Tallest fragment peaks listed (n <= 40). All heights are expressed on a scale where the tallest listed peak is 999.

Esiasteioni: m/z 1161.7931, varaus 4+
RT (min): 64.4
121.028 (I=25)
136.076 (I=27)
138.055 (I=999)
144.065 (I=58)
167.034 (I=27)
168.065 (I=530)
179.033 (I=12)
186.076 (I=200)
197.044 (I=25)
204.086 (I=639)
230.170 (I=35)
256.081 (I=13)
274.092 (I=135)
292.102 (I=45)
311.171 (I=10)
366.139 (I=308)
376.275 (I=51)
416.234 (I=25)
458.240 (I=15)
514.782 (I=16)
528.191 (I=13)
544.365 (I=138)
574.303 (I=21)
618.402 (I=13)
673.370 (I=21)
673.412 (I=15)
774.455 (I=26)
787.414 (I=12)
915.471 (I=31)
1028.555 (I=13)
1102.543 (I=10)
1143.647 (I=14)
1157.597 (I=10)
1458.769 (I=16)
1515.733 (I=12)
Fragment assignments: nothing assigned
Suggested sequence: unassigned
Precursor neutral mass: 4643.143 Da

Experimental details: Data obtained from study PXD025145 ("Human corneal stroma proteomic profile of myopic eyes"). The sample under study is from Homo sapiens. Conditions of this sample: run type: fraction series; material: corneal stroma tissue (surgical lenticule); clinical group: myopia; tmt channels: low myopia (3 pools) and high myopia (3 pools); fraction: fraction 2. Proteins were subjected to digestion with trypsin. For these measurements the instrument was Q Exactive and fragmentation was done by HCD.